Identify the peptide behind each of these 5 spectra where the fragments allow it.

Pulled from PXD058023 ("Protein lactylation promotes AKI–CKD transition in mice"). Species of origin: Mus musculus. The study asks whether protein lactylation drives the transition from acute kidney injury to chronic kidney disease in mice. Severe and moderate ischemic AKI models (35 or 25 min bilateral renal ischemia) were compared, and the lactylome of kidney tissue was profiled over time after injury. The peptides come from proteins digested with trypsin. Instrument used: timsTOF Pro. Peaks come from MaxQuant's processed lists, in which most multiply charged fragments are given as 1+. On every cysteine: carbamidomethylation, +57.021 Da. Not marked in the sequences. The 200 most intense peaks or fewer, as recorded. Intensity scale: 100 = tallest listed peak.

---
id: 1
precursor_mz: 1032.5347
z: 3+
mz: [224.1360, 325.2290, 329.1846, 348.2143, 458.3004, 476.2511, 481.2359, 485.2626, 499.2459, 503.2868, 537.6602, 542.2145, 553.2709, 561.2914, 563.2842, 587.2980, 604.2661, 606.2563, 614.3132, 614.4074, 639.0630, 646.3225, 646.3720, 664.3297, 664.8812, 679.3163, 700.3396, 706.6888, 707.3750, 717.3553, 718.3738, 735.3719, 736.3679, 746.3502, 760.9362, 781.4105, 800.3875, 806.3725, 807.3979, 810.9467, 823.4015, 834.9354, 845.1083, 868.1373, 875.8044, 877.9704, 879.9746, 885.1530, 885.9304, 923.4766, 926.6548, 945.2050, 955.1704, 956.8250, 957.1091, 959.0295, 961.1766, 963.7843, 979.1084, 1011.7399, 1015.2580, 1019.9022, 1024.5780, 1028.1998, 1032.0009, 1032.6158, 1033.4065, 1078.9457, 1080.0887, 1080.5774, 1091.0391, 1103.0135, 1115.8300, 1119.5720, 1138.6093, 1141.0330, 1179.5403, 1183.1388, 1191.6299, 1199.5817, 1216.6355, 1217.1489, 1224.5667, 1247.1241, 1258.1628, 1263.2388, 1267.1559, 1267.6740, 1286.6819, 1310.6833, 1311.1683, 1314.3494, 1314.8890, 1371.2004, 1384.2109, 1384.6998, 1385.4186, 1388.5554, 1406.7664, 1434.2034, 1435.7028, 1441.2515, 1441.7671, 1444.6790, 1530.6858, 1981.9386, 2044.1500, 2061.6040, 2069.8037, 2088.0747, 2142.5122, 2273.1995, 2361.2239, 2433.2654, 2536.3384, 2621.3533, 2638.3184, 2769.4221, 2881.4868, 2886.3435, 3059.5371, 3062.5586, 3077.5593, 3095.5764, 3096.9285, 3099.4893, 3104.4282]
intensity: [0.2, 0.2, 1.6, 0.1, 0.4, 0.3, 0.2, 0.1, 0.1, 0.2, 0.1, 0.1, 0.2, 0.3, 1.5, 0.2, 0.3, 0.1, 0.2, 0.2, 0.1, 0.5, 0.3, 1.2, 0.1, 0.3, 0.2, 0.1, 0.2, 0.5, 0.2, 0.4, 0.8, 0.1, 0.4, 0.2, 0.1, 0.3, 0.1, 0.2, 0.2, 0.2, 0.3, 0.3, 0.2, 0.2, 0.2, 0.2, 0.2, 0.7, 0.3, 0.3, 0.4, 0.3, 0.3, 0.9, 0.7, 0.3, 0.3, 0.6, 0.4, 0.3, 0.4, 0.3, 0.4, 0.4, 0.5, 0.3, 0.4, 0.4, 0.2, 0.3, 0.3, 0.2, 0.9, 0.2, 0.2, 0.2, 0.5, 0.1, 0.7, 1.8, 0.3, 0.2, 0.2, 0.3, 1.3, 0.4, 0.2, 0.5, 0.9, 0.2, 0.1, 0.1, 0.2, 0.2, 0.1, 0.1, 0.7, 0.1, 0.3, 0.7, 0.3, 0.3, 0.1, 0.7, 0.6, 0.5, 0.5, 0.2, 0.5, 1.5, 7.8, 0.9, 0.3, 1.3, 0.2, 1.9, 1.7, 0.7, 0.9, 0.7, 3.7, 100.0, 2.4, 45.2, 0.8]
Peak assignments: y4 458.3004 | y5 614.4074 | y10 1191.6299 | y16++ 959.0295 | y18++ 1080.0887 | y20 2361.2239 | y21++ 1216.6355 | y22++ 1267.1559 | y23++ 1310.6833 | y24++ 1384.2109 | b3 329.1846 | b4 476.2511 | b5 563.2842 | b6 664.3297 | b7 735.3719 | b11 1179.5403 | b23 2638.3184 | y22-H2O++ 1258.1628 | b6-H2O 646.3225 | b7-H2O 717.3553 | a7 707.3750 | precursor 3095.5764
Likeliest peptide: SQIFSTASDNQPTVTIK[+86.0368]VYEGERPLTK
Certainty: outside chance

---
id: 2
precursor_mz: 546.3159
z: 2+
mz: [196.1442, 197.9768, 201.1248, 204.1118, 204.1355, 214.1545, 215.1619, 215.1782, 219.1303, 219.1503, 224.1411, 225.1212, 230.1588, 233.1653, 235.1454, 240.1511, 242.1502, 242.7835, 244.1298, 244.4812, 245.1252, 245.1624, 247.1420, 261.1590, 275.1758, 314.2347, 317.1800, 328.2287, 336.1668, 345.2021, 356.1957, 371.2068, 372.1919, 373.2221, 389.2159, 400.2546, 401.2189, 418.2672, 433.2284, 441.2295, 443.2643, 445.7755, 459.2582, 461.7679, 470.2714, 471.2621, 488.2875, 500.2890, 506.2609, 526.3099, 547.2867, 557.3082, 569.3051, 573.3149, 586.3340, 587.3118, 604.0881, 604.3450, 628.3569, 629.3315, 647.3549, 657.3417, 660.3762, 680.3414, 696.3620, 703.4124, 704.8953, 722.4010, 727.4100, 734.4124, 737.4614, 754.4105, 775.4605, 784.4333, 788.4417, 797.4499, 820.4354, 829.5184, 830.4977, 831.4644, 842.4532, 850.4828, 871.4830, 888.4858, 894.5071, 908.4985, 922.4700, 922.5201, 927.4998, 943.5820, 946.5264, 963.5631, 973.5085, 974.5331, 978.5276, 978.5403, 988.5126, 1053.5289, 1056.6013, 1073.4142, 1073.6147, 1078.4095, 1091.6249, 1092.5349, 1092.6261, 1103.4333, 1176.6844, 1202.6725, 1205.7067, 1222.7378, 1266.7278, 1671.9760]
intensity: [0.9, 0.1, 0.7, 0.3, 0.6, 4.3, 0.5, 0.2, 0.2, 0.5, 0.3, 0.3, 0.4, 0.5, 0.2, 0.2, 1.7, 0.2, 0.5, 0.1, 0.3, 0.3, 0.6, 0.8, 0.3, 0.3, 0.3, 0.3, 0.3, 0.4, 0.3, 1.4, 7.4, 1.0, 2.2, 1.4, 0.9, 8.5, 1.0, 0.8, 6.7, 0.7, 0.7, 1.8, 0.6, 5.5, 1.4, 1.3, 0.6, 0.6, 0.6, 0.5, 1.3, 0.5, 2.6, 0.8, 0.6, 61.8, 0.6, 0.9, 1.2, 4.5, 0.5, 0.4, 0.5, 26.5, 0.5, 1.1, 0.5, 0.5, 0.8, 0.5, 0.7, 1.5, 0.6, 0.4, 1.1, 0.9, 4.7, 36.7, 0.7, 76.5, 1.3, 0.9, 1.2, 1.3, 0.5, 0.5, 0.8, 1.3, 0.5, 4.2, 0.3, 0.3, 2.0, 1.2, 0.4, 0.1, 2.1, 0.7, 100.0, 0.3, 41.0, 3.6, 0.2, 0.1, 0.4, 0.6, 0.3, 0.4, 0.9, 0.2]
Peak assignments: y2 204.1355 | y3 418.2672 | y4 604.3450 | y5 703.4124 | y6 850.4828 | y7 963.5631 | b2 242.1502 | b3 389.2159 | b4 488.2875 | y3-H2O 400.2546 | y4-H2O 586.3340 | y4-NH3 587.3118 | b2-H2O 224.1411 | b2-NH3 225.1212 | b3-H2O 371.2068 | b3-NH3 372.1919 | b4-H2O 470.2714 | b4-NH3 471.2621 | b5-NH3 657.3417 | b7-H2O 927.4998 | a2 214.1545 | precursor 1091.6249 | int FV-CO 219.1503 | int IF-CO 233.1653 | int FV 247.1420 | int IF 261.1590 | int WK[+86.0368]-CO 373.2221 | int WK[+86.0368] 401.2189 | int VWK[+86.0368] 500.2890 | int VWK[+86.0368]G 557.3082 | int FVWK[+86.0368] 647.3549 | precursor isotope 1092.6261
Likeliest peptide: QIFVWK[+86.0368]GK
Certainty: probable
Share of listed intensity explained: 57% | Bond coverage: 6 of 7 | Order not shown by the fragments: G7-K8

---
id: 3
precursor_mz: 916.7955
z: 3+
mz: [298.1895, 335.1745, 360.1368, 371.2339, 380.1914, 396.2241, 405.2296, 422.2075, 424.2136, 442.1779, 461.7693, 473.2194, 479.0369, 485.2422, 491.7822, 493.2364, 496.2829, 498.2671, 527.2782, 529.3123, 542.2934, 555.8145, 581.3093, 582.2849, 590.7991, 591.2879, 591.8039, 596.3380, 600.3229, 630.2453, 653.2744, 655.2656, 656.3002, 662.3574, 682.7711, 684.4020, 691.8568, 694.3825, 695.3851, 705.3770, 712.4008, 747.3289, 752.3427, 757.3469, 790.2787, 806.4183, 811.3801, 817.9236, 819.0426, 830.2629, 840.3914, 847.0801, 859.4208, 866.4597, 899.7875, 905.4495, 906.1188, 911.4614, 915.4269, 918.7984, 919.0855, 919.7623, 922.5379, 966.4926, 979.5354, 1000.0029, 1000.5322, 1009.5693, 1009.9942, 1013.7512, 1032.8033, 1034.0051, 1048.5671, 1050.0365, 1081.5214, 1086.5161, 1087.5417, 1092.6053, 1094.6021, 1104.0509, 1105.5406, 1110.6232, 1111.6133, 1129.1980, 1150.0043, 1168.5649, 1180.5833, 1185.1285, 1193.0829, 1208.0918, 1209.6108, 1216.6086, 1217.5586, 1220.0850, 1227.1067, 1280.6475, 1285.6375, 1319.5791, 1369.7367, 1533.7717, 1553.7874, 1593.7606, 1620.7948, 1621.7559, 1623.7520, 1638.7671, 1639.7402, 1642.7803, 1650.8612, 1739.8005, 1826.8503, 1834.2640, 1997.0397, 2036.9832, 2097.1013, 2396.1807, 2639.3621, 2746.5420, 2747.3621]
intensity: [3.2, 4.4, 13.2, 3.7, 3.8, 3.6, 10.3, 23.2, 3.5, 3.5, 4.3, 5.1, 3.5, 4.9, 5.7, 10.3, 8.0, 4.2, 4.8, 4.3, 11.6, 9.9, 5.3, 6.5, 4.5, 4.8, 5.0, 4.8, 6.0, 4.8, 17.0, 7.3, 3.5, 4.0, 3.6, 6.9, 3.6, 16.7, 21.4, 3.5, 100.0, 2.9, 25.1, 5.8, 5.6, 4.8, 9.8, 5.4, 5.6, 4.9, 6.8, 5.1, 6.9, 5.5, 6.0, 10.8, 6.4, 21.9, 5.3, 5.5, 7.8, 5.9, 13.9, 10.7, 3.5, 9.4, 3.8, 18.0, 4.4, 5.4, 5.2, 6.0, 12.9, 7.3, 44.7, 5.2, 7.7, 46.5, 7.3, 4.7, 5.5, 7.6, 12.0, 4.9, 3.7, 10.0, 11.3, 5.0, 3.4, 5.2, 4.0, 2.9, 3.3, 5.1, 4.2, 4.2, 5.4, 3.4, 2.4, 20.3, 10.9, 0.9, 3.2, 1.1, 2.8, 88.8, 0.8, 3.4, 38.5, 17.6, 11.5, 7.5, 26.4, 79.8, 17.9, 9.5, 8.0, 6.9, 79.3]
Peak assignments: y3 335.1745 | y4 422.2075 | y6 653.2744 | y7 752.3427 | y11 1280.6475 | y14 1638.7671 | y15 1739.8005 | y16 1826.8503 | y18 2036.9832 | y20++ 1104.0509 | b6 542.2934 | b8 712.4008 | b10 922.5379 | b11 1009.5693 | b12 1110.6232 | b19 1997.0397 | b20++ 1048.5671 | y14-NH3 1621.7559 | y14-NH3++ 811.3801 | y18-H2O++ 1009.9942 | b4-H2O 396.2241 | b7-H2O 581.3093 | b7-NH3 582.2849 | b8-H2O 694.3825 | b12-H2O 1092.6053 | b17-H2O 1650.8612 | b23-H2O 2396.1807 | b24-H2O++ 1227.1067 | a8 684.4020
Likeliest peptide: QATLGAGLPISTPCTTVNK[+86.0368]VCASGMK
Certainty: uncertain

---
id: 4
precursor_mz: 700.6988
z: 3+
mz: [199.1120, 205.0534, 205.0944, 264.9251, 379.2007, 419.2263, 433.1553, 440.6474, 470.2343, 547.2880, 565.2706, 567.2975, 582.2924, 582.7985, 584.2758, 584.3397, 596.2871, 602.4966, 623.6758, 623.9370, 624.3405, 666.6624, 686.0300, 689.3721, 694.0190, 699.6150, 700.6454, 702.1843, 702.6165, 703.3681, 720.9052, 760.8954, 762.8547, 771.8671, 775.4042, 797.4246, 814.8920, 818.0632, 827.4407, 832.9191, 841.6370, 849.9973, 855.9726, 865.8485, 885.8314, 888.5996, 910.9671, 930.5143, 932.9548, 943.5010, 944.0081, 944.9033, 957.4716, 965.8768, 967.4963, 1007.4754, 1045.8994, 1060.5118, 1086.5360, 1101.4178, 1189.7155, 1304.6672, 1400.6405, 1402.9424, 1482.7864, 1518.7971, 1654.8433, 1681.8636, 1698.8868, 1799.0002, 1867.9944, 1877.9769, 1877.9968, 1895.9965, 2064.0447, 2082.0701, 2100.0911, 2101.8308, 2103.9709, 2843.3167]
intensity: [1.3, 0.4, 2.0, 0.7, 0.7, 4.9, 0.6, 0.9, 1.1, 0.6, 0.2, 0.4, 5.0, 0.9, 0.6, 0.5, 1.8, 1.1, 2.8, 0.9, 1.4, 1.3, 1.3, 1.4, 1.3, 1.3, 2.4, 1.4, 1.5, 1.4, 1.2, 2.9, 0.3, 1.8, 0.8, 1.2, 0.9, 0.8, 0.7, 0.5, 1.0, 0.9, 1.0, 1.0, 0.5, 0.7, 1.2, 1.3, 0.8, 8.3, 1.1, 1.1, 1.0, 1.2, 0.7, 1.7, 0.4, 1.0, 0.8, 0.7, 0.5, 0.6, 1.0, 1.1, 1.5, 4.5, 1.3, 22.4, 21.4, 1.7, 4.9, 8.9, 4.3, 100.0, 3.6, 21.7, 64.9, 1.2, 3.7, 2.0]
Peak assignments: y1 205.0944 | y2 419.2263 | y3 582.2924 | y11++ 720.9052 | y13++ 855.9726 | b9 957.4716 | b11++ 596.2871 | b12 1304.6672 | b13++ 703.3681 | b14 1518.7971 | b15 1681.8636 | b16 1895.9965 | y3-NH3 565.2706 | y15-NH3 1867.9944 | b9-H2O++ 470.2343 | b15-NH3++ 832.9191 | b16-H2O 1877.9769 | precursor 2100.0911
Likeliest peptide: NTSSNRPLSPHLTIYK[+86.0368]W
Certainty: uncertain

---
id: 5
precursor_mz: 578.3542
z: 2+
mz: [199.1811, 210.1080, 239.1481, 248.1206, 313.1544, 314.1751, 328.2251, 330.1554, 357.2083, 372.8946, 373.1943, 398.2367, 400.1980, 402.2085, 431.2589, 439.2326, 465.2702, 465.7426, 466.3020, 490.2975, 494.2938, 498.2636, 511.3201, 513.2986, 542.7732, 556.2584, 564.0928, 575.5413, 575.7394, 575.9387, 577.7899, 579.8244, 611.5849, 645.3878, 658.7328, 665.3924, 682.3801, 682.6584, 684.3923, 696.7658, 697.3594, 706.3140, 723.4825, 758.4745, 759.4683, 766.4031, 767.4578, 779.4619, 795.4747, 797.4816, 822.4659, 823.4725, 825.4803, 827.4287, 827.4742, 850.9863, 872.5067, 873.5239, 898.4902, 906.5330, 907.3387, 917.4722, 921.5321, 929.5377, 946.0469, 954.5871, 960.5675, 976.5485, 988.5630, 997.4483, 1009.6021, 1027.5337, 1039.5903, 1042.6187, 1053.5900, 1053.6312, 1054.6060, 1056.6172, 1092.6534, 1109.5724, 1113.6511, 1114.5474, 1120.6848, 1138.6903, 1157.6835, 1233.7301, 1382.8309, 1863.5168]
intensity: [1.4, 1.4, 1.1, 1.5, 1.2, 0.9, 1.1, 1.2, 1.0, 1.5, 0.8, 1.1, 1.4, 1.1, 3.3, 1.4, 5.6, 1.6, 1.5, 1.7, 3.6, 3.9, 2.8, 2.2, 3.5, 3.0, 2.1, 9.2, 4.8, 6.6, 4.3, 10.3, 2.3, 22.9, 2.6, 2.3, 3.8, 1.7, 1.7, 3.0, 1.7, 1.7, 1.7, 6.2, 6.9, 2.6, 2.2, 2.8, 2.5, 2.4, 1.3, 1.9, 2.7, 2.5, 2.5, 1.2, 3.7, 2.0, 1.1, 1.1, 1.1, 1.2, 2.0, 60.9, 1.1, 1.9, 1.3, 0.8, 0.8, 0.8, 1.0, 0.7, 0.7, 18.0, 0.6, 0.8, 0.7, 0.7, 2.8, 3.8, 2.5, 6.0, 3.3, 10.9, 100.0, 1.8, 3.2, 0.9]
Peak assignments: y4 431.2589 | y5 645.3878 | y6 758.4745 | y7 872.5067 | y8 929.5377 | y8++ 465.2702 | y9 1042.6187 | b4 398.2367 | b5 511.3201 | b9 1009.6021 | y9-NH3++ 513.2986 | b5-NH3 494.2938 | b7-NH3 822.4659 | b8-NH3 921.5321 | a2 199.1811
Likeliest peptide: LLGNIK[+86.0368]NVAK
Certainty: probable
Share of listed intensity explained: 33% | Bond coverage: 7 of 9 | Order not shown by the fragments: N7-A9